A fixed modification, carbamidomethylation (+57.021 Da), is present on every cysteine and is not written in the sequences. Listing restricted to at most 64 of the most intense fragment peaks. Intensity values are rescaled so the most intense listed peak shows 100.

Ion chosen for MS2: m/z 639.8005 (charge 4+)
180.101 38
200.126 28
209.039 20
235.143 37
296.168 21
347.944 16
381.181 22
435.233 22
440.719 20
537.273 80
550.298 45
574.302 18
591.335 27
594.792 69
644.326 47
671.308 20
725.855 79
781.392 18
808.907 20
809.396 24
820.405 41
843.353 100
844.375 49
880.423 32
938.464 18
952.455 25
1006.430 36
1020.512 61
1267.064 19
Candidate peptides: unidentified
Precursor neutral mass: 2555.173 Da

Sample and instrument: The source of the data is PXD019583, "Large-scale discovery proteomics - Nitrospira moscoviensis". Source organism: Nitrospira moscoviensis. Sample conditions: run type: fraction series; strain: M-1; genome: NZ_CP011801.1; material: cells; medium: NOB mineral salts medium with nitrite; setting: membrane bioreactor, steady state; extract: soluble protein fraction, high pH reversed-phase fractionated; fraction: high pH fraction 7. The digest was prepared with trypsin. The mass spectrometer used for acquisition was Q Exactive.